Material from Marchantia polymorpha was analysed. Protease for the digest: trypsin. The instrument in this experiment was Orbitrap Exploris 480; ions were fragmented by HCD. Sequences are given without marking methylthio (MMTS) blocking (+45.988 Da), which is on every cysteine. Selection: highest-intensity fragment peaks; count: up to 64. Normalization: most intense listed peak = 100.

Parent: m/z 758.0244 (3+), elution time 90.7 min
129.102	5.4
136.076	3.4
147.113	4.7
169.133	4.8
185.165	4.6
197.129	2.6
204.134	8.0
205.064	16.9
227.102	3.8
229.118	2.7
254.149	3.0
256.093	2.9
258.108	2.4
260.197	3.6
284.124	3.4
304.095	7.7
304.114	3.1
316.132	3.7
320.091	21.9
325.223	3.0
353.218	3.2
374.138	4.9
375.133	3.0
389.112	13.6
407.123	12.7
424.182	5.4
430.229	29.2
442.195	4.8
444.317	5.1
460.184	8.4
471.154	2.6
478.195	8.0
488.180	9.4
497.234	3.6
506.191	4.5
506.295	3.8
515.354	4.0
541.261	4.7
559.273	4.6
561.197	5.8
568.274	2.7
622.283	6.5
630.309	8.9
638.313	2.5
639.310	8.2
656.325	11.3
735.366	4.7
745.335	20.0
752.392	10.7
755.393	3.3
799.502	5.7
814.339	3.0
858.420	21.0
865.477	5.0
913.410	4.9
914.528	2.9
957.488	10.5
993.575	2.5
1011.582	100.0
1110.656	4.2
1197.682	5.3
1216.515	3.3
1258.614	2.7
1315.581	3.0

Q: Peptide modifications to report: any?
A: No, nothing to report.

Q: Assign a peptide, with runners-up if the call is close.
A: DGMAGEPVGVTSDVVIDAEPEGK
P(correct): 99%
Alternative assignments: none

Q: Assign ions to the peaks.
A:
m/z 129.102: y1-H2O
m/z 147.113: y1
m/z 204.134: y2
m/z 254.149: internal-PVG
m/z 258.108: internal-AGE
m/z 284.124: internal-GEP
m/z 304.095: b3
m/z 304.114: internal-TSD
m/z 353.218: internal-PVGV
m/z 375.133: b4
m/z 430.229: y4
m/z 541.261: y5-H2O
m/z 559.273: y5
m/z 561.197: b6
m/z 630.309: y6
m/z 745.335: y7
m/z 814.339: b9
m/z 858.420: y8
m/z 913.410: b10
m/z 957.488: y9
m/z 1216.515: b13
m/z 1258.614: y12
m/z 1315.581: b14

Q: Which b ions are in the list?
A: b3, b4, b6, b9, b10, b13 and b14.

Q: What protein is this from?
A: Ig-like domain-containing protein (MARPO_0023s0068, A0A2R6XCJ3), residues 1337 to 1359.